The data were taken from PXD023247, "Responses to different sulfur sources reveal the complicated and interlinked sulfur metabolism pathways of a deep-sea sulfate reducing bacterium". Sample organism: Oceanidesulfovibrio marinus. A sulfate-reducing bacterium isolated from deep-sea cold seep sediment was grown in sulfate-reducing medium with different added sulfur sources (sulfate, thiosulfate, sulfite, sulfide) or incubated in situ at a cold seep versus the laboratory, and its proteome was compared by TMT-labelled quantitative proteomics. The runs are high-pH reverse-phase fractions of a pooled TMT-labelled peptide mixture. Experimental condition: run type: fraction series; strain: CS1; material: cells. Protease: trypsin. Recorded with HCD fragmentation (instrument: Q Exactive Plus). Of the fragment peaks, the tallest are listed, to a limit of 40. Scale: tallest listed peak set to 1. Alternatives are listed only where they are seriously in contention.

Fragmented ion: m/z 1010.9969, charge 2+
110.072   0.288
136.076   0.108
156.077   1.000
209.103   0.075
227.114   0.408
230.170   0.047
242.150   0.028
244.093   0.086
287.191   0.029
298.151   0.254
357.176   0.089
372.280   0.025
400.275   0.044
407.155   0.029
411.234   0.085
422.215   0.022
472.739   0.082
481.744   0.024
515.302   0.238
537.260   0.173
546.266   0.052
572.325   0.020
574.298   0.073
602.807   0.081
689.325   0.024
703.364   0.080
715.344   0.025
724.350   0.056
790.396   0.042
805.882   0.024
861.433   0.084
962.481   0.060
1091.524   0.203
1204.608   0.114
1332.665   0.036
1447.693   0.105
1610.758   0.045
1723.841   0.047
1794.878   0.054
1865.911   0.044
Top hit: [+229.1629]-GIDGMSATEIQDYLAAH
Estimated confidence: very strong
Mods: a TMT 6/10/11-plex tag on the N-terminus
Molecular formula: C84[13C]4H138N21[15N]O30S
Calculated monoisotopic mass: 2019.9774 Da
Intensity explained: 88%
Backbone bonds with an ion: 16 of 16
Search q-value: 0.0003
Assignments: 110.072: Imm-H, 136.076: Imm-Y, 156.077: y(1)+, 209.103: y(2)-H2O+, 227.114: y(2)+, 230.170: tag ion, 242.150: internal IQ, 244.093: internal QD, 287.191: b(1)+, 298.151: y(3)+, 357.176: internal IQD, 372.280: a(2)+, 400.275: b(2)+, 407.155: internal QDY, 411.234: y(4)+, 515.302: b(3)+, 572.325: b(4)+, 574.298: y(5)+, 689.325: y(6)+, 703.364: b(5)+, 790.396: b(6)+, 861.433: b(7)+, 962.481: b(8)+, 1091.524: b(9)+, 1204.608: b(10)+, 1332.665: b(11)+, 1447.693: b(12)+, 1610.758: b(13)+, 1723.841: b(14)+, 1794.878: b(15)+, 1865.911: b(16)+